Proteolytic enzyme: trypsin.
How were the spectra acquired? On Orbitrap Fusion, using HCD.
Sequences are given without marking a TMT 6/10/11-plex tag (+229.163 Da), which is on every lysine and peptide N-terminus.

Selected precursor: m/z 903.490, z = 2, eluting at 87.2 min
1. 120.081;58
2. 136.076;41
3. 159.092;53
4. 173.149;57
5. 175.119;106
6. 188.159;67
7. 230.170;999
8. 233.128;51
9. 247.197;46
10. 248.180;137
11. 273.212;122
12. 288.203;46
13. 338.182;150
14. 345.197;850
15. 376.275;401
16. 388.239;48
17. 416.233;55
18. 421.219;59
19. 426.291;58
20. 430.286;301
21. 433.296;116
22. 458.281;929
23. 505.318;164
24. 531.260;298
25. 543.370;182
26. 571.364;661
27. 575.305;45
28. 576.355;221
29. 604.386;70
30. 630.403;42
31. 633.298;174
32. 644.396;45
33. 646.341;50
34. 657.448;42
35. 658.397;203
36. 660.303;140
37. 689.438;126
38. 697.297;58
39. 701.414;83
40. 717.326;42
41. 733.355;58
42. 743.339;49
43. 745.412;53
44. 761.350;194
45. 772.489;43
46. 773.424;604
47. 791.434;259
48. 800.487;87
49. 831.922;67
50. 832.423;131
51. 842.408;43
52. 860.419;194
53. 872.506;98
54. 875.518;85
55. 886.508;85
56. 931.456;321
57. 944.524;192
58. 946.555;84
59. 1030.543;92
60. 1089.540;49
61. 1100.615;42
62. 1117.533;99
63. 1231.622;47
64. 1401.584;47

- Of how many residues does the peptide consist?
  Length: 12 residues.

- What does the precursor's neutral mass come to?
  The expression (m/z − 1.00728) × 2 evaluates to 1804.965 Da.

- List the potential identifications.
  DADETVAWIAEK
ID confidence: 99%
Other possibilities: none found

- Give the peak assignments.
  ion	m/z
y1	376.275
y2	505.318
y3	576.355
y4	689.438
y5	875.518
y6	946.555
b1	345.197
b2	416.233
b3	531.260
b4	660.303
b5	761.350
b6	860.419
b7	931.456
b8	1117.533
b5-H2O	743.339
b6-H2O	842.408
a2	388.239
a5	733.355
a6	832.423
a8	1089.540
immonium W	159.092
intact tag	230.170

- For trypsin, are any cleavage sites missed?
  There are none.

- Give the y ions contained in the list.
  y1, y2, y3, y4, y5 and y6.

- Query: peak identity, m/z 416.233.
  The identity of the m/z 416.233 peak is b2: the first 2 residues (DA), charge 1+.